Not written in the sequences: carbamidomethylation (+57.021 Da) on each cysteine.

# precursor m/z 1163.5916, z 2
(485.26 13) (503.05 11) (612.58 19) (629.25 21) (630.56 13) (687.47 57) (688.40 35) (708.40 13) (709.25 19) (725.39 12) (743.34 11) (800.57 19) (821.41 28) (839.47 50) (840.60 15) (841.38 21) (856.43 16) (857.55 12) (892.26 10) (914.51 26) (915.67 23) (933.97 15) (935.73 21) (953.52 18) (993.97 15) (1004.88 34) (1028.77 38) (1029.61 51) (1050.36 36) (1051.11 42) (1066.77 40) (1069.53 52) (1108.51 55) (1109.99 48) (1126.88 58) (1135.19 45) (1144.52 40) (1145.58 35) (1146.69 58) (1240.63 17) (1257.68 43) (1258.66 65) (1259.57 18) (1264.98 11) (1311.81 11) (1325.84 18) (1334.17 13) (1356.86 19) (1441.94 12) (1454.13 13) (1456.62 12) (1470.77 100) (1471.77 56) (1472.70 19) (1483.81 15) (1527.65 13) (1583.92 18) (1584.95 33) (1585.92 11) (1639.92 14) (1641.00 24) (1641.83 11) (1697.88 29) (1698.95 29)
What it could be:
- SLNSNININVNNN[+0.9840]NIGQQQVK | low
- SLNSNININVNN[+0.9840]NNIGQQQVK | very low
- SLNSNININVNNNN[+0.9840]IGQQQVK | very low
- SLNSNININVN[+0.9840]NNNIGQQQVK | very low
Too few site-determining ions to place the modification firmly.
Source protein: SWI/SNF chromatin-remodeling complex subunit SWI1 (SWI1, P09547)
Species: Saccharomyces cerevisiae
Peak labels, assuming the first: 485.26 is y4-NH3, 629.25 is b6 or y11^2, 687.47 is y6, 725.39 is b7-H2O, 743.34 is b7, 800.57 is y7, 839.47 is b8-NH3, 840.60 is b8-NH3 13C, 856.43 is b8, 914.51 is y8, 953.52 is b9-NH3, 1029.61 is y9, 1069.53 is b10, 1240.63 is y11-NH3, 1257.68 is y11, 1356.86 is y12, 1470.77 is y13, 1471.77 is y13 13C, 1583.92 is y14, 1639.92 is b15, 1697.88 is y15, 1698.95 is y15 13C

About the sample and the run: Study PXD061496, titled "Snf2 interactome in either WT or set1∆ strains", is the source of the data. Species sampled: Saccharomyces cerevisiae. Sample conditions: material: Snf2-GFP affinity purification; extract: GFP nanobody pull-down, in-gel trypsin digest. Protease for the digest: trypsin. Instrument used: Orbitrap Fusion. The fragment scans are low resolution (about ±0.5 m/z).